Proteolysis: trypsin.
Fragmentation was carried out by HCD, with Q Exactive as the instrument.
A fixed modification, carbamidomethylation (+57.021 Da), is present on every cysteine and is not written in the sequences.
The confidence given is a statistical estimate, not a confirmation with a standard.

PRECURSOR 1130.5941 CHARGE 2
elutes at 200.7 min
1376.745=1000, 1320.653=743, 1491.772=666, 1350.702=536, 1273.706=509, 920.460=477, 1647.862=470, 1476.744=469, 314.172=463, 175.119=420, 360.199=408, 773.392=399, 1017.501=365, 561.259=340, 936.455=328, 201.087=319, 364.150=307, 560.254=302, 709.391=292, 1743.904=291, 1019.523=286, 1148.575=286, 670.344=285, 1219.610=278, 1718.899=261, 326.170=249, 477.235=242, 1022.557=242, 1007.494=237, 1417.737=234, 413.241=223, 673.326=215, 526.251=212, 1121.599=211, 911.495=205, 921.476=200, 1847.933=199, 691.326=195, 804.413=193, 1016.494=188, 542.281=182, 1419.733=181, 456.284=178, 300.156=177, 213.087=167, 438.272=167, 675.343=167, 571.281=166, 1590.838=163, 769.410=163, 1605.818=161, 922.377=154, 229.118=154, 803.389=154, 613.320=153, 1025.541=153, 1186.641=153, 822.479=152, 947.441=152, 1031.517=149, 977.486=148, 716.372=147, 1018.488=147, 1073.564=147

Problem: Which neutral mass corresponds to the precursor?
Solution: That works out to 2259.174 Da: (m/z − 1.00728) × 2.

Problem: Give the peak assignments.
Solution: 1376.745 is y14, 1491.772 is y15, 1647.862 is y17, 314.172 is b3, 201.087 is b2, 709.391 is y7, 670.344 is b7, 1718.899 is y18, 1022.557 is y10, 413.241 is b4, 1847.933 is y19, 542.281 is b5, 300.156 is internal-VEA, 1590.838 is y16, 769.410 is b8, 613.320 is b6, 822.479 is y8

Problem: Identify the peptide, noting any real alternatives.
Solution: EALVEAGVDPSAVAEIGAASYLK (95%)

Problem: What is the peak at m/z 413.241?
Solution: What appears at m/z 413.241 is b4, namely the first 4 residues (EALV), charge 1+.

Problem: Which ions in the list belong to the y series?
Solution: y7, y8, y10, y14, y15, y16, y17, y18 and y19.

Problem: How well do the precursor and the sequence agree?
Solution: +4.5 ppm, based on a calculated m/z of 1130.5890.